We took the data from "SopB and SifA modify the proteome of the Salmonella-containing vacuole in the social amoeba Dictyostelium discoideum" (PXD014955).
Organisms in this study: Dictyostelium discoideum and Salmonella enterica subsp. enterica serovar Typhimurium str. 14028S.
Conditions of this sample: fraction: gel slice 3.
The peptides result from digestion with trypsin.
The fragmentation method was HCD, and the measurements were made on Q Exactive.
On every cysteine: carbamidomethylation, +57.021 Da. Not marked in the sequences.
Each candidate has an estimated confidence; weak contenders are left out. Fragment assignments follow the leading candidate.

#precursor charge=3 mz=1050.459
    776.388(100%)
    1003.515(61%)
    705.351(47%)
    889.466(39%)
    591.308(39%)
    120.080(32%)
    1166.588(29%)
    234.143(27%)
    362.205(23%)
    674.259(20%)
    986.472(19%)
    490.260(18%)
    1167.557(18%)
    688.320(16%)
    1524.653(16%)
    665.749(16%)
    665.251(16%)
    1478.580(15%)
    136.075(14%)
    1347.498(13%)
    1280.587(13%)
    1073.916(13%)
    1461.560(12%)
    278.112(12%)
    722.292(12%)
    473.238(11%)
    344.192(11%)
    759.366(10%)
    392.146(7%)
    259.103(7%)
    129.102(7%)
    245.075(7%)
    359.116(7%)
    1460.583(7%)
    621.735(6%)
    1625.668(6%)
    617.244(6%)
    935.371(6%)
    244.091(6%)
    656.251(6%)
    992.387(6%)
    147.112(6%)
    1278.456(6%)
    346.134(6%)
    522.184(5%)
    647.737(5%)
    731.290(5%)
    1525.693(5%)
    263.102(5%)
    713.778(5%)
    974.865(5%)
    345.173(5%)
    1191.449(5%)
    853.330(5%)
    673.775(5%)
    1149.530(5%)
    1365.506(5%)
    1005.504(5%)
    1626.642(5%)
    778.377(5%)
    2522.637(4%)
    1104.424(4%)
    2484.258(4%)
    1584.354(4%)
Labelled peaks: imm. F 120.08 | y1-H2O 129.10 | imm. Y 136.08 | y1 147.11 | y2 234.14 | internal EN 244.09 | internal DE 245.08 | b3 259.10 | internal FD 263.10 | internal NY 278.11 | y3-H2O 344.19 | y3-NH3 345.17 | b4 346.13 | internal DEN 359.12 | y3 362.21 | internal FDE 392.15 | y4-NH3 473.24 | y4 490.26 | internal DENY 522.18 | y5 591.31 | b13-H2O(2+) 674.26 | y6-NH3 688.32 | y6 705.35 | b14-NH3(2+) 731.29 | y7-NH3 759.37 | y7 776.39 | b8 853.33 | y8 889.47 | b17(2+) 935.37 | y9-NH3 986.47 | b18(2+) 992.39 | y9 1003.52 | b19(2+) 1073.92 | b10 1104.42 | y10 1166.59 | b11 1191.45 | b13-H2O 1347.50 | b13 1365.51 | b14-H2O 1460.58 | b14-NH3 1461.56 | b15 1625.67
Interpretation: SGNSTQYDHNSSSLFDENYNLANTQQSK
Confidence: 99%
Modifications: none; Molecular formula: C130H193N39O53; Monoisotopic mass: 3148.3606 Da; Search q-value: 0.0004; From protein: Glutamate dehydrogenase 2 (glud2, Q54VI3); Position in protein: 559-586; Measured neutral mass: 3148.355 Da; Order not shown by the fragments: S1-N3, T5-D8, H9-N10, L14-F15, D16-E17